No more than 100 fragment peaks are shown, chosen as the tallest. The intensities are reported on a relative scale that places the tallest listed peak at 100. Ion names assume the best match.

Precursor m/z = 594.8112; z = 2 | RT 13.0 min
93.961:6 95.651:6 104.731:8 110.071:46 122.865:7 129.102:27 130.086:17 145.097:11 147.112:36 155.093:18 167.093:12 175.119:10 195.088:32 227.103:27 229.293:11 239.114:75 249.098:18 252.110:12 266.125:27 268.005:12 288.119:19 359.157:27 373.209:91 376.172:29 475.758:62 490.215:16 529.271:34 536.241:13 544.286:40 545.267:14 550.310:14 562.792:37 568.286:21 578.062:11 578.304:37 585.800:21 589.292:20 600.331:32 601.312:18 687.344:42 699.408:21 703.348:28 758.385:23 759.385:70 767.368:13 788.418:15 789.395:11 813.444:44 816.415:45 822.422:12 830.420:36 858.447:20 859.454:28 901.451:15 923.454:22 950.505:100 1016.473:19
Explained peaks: 110.071 is imm(H), 129.102 is y(1)-H2O, 130.086 is y(1)-NH3, 147.112 is y(1), 227.103 is PE internal, 239.114 is b(2), 252.110 is HN internal, 373.209 is y(3), 376.172 is b(3), 475.758 is y(9)++, 490.215 is b(4), 544.286 is y(10)++, 585.800 is precursor-H2O++, 589.292 is b(5), 600.331 is y(6), 699.408 is y(7), 788.418 is a(8), 813.444 is y(8), 816.415 is b(8), 950.505 is y(9)
Candidate: THHNVGGLPEK
Probability: 0.99
Other contenders: none close
PTMs: none
Precursor mass error: +2.6 ppm
Matched intensity: 51%
Cleavages seen: 7 of 10
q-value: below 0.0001
From protein: GMP synthase [glutamine-hydrolyzing] (TGME49_230450, A0A125YR57)
Observed mass: 1187.608 Da
Order not shown by the fragments: G6-L8, P9-E10

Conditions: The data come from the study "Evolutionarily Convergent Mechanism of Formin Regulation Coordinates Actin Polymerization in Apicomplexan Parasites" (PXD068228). The sample under study is from Toxoplasma gondii ME49. The sample: strain: ME49; extract: in-gel tryptic digest. The protease used was trypsin. Run on Orbitrap Eclipse.